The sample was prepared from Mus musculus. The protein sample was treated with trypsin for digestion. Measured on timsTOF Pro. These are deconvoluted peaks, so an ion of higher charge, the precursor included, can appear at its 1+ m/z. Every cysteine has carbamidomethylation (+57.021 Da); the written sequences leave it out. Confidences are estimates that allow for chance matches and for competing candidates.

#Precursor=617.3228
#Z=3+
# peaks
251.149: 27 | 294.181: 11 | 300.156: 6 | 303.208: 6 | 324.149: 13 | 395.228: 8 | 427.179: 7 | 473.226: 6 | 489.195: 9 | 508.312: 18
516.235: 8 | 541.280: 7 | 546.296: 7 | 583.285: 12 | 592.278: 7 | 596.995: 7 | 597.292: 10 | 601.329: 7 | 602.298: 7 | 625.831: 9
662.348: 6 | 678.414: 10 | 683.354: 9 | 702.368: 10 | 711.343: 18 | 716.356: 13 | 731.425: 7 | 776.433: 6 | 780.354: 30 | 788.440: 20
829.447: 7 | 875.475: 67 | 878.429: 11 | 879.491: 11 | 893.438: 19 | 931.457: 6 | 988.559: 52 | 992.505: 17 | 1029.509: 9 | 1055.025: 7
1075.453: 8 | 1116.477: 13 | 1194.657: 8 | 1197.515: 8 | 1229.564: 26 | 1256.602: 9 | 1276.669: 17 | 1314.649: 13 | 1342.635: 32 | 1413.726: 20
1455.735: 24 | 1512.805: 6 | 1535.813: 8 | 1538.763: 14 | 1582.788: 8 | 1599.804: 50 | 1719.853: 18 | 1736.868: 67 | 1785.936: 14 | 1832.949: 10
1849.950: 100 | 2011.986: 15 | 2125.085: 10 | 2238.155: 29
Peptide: LHWHHLM(+15.99)SNGIITFK
Reliability: near certain
PTMs: oxidation on M7
Calculated monoisotopic mass: 1848.9457 Da
Precursor error: +0.4 ppm
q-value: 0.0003
Organism: Mus musculus
Neutral mass: 1848.947 Da
Stretches of unproven order: L6-M7, S8-N9, F14-K15
Fragment matches: 251.149 -> b2, 294.181 -> y2, 395.228 -> y3, 508.312 -> y4, 678.414 -> y6, 683.354 -> a5, 711.343 -> b5, 879.491 -> y8, 1229.564 -> b10, 1276.669 -> y11, 1314.649 -> a11, 1342.635 -> b11, 1413.726 -> y12, 1455.735 -> b12, 1535.813 -> y13-CH4SO, 1538.763 -> b13-H2O, 1582.788 -> y13-NH3, 1599.804 -> y13, 1719.853 -> y14-NH3, 1736.868 -> y14, 1849.950 -> precursor